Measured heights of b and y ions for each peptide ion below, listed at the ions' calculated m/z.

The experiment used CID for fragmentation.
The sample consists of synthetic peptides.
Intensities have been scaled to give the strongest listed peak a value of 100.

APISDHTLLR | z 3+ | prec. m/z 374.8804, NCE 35
• 169.097=16 = b2
• 175.119=11 = y1
• 201.147=4 = y3(2+)
• 251.671=3 = y4(2+)
• 282.181=5 = b3
• 288.203=6 = y2
• 311.153=12 = b6(2+)
• 320.200=5 = y5(2+)
• 361.677=6 = b7(2+)
• 377.714=1 = y6(2+)
• 401.287=7 = y3
• 418.219=2 = b8(2+)
• 421.230=34 = y7(2+)
• 477.772=100 = y8(2+)
• 484.240=3 = b5
• 502.335=8 = y4
• 526.298=34 = y9(2+)
• 621.299=3 = b6
• 639.394=1 = y5
• 722.347=1 = b7
• 754.421=1 = y6
• 835.431=1 = b8
• 841.453=1 = y7
• 954.537=1 = y8

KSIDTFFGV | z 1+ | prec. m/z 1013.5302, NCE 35
• 322.176=2 = y3
• 329.218=3 = b3
• 444.245=28 = b4
• 469.245=2 = y4
• 545.293=10 = b5
• 570.292=2 = y5
• 685.319=1 = y6
• 692.361=50 = b6
• 798.403=3 = y7
• 839.430=100 = b7
• 885.435=4 = y8
• 896.451=38 = b8

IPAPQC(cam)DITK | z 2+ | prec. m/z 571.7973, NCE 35
• 211.144=6 = b2
• 248.160=2 = y2
• 282.181=6 = b3
• 318.655=1 = y5(2+)
• 361.245=6 = y3
• 379.234=1 = b4
• 382.684=1 = y6(2+)
• 431.210=42 = y7(2+)
• 466.729=18 = y8(2+)
• 476.271=1 = y4
• 507.293=1 = b5
• 515.255=100 = y9(2+)
• 636.302=3 = y5
• 667.323=1 = b6
• 764.361=4 = y6
• 782.350=10 = b7
• 861.413=47 = y7
• 895.434=4 = b8
• 932.451=22 = y8
• 996.482=3 = b9
• 1029.503=5 = y9

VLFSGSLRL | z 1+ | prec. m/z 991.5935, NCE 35
• 288.203=1 = y2
• 360.228=2 = b3
• 401.287=4 = y3
• 447.260=4 = b4
• 488.319=3 = y4
• 504.282=3 = b5
• 545.341=9 = y5
• 591.314=5 = b6
• 632.373=10 = y6
• 704.398=7 = b7
• 779.441=9 = y7
• 860.499=100 = b8
• 892.525=2 = y8

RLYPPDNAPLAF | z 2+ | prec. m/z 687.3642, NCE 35
• 237.123=3 = y2
• 270.192=1 = b2
• 350.207=1 = y3
• 433.256=30 = b3
• 447.260=21 = y4
• 464.238=1 = b8(2+)
• 512.764=7 = b9(2+)
• 518.297=2 = y5
• 530.309=2 = b4
• 569.306=16 = b10(2+)
• 604.825=100 = b11(2+)
• 627.361=1 = b5
• 632.340=2 = y6
• 742.388=2 = b6
• 747.367=1 = y7
• 844.420=1 = y8
• 856.431=3 = b7
• 927.468=31 = b8
• 941.473=29 = y9
• 1024.521=1 = b9
• 1104.536=2 = y10
• 1137.605=6 = b10
• 1208.642=2 = b11

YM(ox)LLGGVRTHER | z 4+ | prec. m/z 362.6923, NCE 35
• 152.584=1 = y2(2+)
• 175.119=4 = y1
• 181.428=1 = y4(3+)
• 221.114=1 = y3(2+)
• 233.461=5 = y5(3+)
• 266.484=1 = y6(3+)
• 271.638=1 = y4(2+)
• 285.491=11 = y7(3+)
• 304.498=30 = y8(3+)
• 311.106=13 = b2
• 342.193=17 = y9(3+)
• 349.688=8 = y5(2+)
• 379.888=22 = y10(3+)
• 382.203=3 = b10(3+)
• 399.222=6 = y6(2+)
• 424.190=19 = b3
• 425.217=7 = b11(3+)
• 427.733=21 = y7(2+)
• 428.900=26 = y11(3+)
• 441.220=1 = y3
• 453.747=1 = b8(2+)
• 456.244=100 = y8(2+)
• 504.271=2 = b9(2+)
• 512.786=35 = y9(2+)
• 537.274=3 = b4
• 542.268=1 = y4
• 569.328=3 = y10(2+)
• 572.800=1 = b10(2+)
• 594.296=1 = b5
• 642.846=1 = y11(2+)
• 651.317=1 = b6

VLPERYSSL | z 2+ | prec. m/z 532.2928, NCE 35
• 213.160=7 = b2
• 219.134=1 = y2
• 298.182=1 = b5(2+)
• 306.166=1 = y3
• 310.213=1 = b3
• 377.690=1 = y6(2+)
• 423.229=1 = b7(2+)
• 426.217=100 = y7(2+)
• 439.255=1 = b4
• 466.745=2 = b8(2+)
• 469.229=1 = y4
• 482.759=1 = y8(2+)
• 595.356=1 = b5
• 625.330=1 = y5
• 754.373=1 = y6
• 758.420=1 = b6
• 845.452=2 = b7
• 851.426=28 = y7
• 932.484=1 = b8
• 964.510=1 = y8